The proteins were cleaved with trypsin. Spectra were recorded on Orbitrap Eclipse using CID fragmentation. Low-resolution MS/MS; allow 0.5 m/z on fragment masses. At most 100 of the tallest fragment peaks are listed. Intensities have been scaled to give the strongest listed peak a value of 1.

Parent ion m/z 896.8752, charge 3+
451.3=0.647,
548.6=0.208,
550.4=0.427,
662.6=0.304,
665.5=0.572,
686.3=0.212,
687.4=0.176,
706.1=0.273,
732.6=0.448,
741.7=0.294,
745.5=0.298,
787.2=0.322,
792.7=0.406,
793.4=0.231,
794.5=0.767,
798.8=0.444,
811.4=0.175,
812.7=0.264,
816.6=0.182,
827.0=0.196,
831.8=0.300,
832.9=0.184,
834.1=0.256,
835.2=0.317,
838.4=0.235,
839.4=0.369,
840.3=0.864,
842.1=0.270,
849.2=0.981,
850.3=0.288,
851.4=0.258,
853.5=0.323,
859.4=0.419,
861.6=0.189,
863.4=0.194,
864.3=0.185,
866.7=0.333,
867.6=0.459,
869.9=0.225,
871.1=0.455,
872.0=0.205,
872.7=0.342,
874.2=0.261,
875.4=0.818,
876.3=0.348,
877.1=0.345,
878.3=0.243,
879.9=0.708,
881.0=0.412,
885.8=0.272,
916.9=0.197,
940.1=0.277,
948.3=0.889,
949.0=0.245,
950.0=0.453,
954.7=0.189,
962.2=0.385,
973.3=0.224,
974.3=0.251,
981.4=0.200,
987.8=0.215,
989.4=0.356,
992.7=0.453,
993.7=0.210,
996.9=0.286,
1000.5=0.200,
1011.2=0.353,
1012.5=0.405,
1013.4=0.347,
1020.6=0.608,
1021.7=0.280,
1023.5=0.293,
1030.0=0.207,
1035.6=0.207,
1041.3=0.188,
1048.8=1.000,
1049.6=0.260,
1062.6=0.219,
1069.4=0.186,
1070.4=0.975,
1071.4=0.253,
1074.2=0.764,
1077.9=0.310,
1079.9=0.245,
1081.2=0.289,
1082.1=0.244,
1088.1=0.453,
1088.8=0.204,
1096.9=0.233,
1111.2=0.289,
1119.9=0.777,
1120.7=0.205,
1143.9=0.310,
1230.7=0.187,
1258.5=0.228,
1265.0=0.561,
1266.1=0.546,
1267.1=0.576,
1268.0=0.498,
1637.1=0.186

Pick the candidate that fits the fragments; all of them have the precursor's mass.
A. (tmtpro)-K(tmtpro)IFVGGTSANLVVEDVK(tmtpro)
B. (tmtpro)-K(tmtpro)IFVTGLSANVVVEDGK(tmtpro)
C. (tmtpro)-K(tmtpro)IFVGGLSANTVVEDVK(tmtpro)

Candidate C, (tmtpro)-K(tmtpro)IFVGGLSANTVVEDVK(tmtpro). Matched fragment ions of the b and y series: 14 for A, 8 for B and 17 for C.

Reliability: 0.99
Matched peaks: [(451.3, "y1"), (550.4, "y2"), (662.6, "b7++"), (665.5, "y3"), (706.1, "b8++"), (741.7, "b9++"), (794.5, "y4"), (798.8, "b10++"), (849.2, "b11++"), (948.3, "b13++"), (992.7, "y6"), (993.7, "y6 isotope"), (1012.5, "b14++"), (1070.4, "b15++"), (1096.9, "b4"), (1119.9, "b16++")]